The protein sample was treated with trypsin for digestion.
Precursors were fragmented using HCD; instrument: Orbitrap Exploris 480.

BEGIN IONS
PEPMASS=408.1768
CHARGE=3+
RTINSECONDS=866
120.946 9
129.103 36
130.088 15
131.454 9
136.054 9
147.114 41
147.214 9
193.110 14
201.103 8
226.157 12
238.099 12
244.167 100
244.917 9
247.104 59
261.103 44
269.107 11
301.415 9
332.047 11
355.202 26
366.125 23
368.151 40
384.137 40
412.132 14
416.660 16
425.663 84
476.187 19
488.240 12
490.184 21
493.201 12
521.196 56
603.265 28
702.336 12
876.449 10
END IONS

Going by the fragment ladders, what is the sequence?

Converting the precursor at m/z 408.1768 (3+) to neutral mass gives 1221.509 Da.

y-ion ladder, read starting at the C-terminus, from H2O plus a proton (19.018):
y1 147.114: +128.096 = K
y2 244.167: +97.053 = P
y4 488.240: +244.073 = a gap that fits D + E, or M(+15.99) + P (order open)
y5 603.265: +115.025 = D
y6 702.336: +99.071 = V
Remainder from the last y ion to MH+: 520.18 = a gap, not read here

Take a proton (1.007) as the start and read the b series from the N-terminus:
b2 269.107: +268.100 = a gap that fits H + M (order open)
b3 384.137: +115.030 = D
b4 521.196: +137.059 = H

These steps get as far as [268.100 Da]DHVD[244.073 Da]PK, leaving the gaps open.

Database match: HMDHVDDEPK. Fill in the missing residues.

HM weighs 268.099, for the gap of 268.100.
DE weighs 244.070, for the gap of 244.073.
Peptide mass: 1221.508 Da (calculated).

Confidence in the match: near certain
What each peak is:
* 147.11 = y1
* 244.17 = y2
* 488.24 = y4
* 603.27 = y5
* 702.34 = y6
* 269.11 = b2
* 384.14 = b3
* 521.20 = b4
* 261.10 = b4++
* 368.15 = b6++
* 425.66 = b7++
* 490.18 = b8++
* 129.10 = y1-H2O
* 130.09 = y1-NH3
* 226.16 = y2-H2O
* 355.20 = y3-H2O
* 366.13 = b3-H2O
* 416.66 = b7-H2O++
* 493.20 = a4